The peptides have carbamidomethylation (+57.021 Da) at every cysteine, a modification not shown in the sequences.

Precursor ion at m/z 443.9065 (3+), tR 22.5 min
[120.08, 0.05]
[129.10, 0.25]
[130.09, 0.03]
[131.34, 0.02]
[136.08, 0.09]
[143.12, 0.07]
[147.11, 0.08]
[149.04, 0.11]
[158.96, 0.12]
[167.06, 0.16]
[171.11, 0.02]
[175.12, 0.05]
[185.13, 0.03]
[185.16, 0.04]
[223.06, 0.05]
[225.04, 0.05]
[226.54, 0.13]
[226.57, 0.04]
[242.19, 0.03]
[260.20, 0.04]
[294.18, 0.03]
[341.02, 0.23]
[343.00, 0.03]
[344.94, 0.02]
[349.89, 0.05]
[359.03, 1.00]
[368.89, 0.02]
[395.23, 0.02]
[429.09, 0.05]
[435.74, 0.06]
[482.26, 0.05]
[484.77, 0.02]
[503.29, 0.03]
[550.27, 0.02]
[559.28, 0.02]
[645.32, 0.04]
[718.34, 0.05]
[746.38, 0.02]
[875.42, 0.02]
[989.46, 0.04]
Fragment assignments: 147.11 = y1 | 294.18 = y2 | 395.23 = y3 | 482.26 = y4 | 645.32 = y5 | 746.38 = y6 | 875.42 = y7 | 989.46 = y8 | 559.28 = y9^2+ | 129.10 = y1-H2O | 130.09 = y1-NH3 | 550.27 = y9-H2O^2+ | 185.16 = a2 | 120.08 = Imm-F | 136.08 = Imm-Y
Peptide call: VLKNETYSTFK, probability 0.99
Modifications: none
Intensity explained: 25%
Bonds covered: 9 of 10
Precursor neutral mass: 1328.698 Da

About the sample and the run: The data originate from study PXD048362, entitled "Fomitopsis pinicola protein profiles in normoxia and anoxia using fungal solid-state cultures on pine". Sample origin: Fomitopsis pinicola. Proteins were digested with trypsin. These spectra were measured on Orbitrap Exploris 480.